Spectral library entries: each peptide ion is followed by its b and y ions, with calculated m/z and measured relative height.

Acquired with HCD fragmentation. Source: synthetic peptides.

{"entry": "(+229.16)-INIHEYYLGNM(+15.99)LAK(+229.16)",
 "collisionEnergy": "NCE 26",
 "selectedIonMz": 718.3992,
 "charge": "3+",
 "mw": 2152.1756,
 "peak_mz": [343.254, 354.224, 376.276, 411.241, 418.745, 439.752, 447.313, 457.297, 496.294, 500.277, 560.397, 570.381, 577.826, 581.808, 638.350, 659.357, 666.861, 707.432, 723.879, 792.408, 797.400, 821.475, 836.483, 853.942, 878.497, 889.461, 991.581, 999.546, 1154.644, 1162.609, 1275.693, 1317.707, 1332.715, 1446.750],
 "intensity": [4, 22, 34, 4, 71, 2, 58, 4, 10, 96, 40, 16, 6, 100, 36, 3, 20, 26, 35, 1, 38, 12, 13, 11, 52, 8, 16, 26, 9, 12, 7, 2, 5, 3],
 "ann": ["b1", "b4(2+)", "y1", "y5(2+)", "b5(2+)", "y6(2+)", "y2", "b2", "y7(2+)", "b6(2+)", "y3", "b3", "y8(2+)", "b7(2+)", "b8(2+)", "y9(2+)", "b9(2+)", "y4", "y10(2+)", "y11(2+)", "b11(2+)", "y5", "b5", "b12(2+)", "y6", "b13(2+)", "y7", "b6", "y8", "b7", "b8", "y9", "b9", "y10"]}

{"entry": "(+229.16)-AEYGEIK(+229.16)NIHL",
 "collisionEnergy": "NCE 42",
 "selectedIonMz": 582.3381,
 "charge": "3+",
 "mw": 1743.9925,
 "peak_mz": [132.102, 269.161, 301.207, 382.245, 430.250, 496.288, 593.313, 625.363, 650.335, 682.385, 738.927, 779.377, 853.546, 892.461],
 "intensity": [1, 75, 18, 2, 46, 1, 18, 67, 26, 100, 6, 44, 1, 7],
 "ann": ["y1", "y2", "b1", "y3", "b2", "y4", "b3", "b7(2+)", "b4", "b8(2+)", "b9(2+)", "b5", "y5", "b6"]}

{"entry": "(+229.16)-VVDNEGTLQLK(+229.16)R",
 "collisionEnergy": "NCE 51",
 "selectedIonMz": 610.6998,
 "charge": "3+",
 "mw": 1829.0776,
 "peak_mz": [175.119, 266.692, 323.234, 329.239, 387.263, 428.307, 443.805, 522.840, 532.377, 543.334, 645.461, 657.377, 773.519, 786.419, 843.441, 886.604, 944.489, 1044.673, 1057.573, 1402.785],
 "intensity": [79, 1, 1, 97, 5, 41, 1, 3, 4, 100, 2, 47, 3, 13, 14, 3, 5, 4, 2, 1],
 "ann": ["y1", "y2(2+)", "y3(2+)", "b1", "y4(2+)", "b2", "y5(2+)", "y7(2+)", "y2", "b3", "y3", "b4", "y4", "b5", "b6", "y5", "b7", "y7", "b8", "y10"]}

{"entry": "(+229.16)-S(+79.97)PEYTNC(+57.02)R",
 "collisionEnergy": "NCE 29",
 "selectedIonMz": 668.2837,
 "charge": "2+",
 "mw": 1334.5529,
 "peak_mz": [175.119, 335.150, 397.169, 449.193, 550.240, 623.264, 713.304, 786.327, 939.399, 1001.418, 1161.448],
 "intensity": [9, 14, 100, 4, 7, 16, 16, 8, 91, 3, 2],
 "ann": ["y1", "y2", "b1", "y3", "y4", "b3", "y5", "b4", "y7", "b6", "b7"]}

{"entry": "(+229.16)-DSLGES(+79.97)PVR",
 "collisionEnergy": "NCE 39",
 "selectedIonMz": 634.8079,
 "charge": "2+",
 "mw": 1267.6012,
 "peak_mz": [175.119, 274.187, 345.197, 371.240, 432.229, 545.313, 602.335, 731.377],
 "intensity": [100, 2, 28, 46, 17, 20, 25, 14],
 "ann": ["y1", "y2", "b1", "y3", "b2", "b3", "b4", "b5"]}

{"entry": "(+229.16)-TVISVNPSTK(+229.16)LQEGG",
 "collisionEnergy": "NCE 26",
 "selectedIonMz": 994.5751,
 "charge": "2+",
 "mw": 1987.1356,
 "peak_mz": [430.286, 543.370, 729.471, 799.998, 843.514, 864.027, 928.548, 1145.636, 1259.679],
 "intensity": [33, 33, 33, 33, 67, 33, 67, 100, 33],
 "ann": ["b2", "b3", "b5", "b11(2+)", "b6", "b12(2+)", "b13(2+)", "y9", "y10"]}

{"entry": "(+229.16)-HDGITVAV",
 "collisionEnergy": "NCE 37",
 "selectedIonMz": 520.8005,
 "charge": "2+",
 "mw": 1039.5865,
 "peak_mz": [118.086, 189.123, 288.192, 326.684, 367.229, 377.208, 426.742, 462.261, 482.256, 539.278, 559.345, 652.362, 753.409, 852.478, 923.515],
 "intensity": [38, 62, 4, 35, 23, 88, 19, 12, 38, 100, 8, 96, 92, 23, 8],
 "ann": ["y1", "y2", "y3", "b4(2+)", "b1", "b5(2+)", "b6(2+)", "b7(2+)", "b2", "b3", "y6", "b4", "b5", "b6", "b7"]}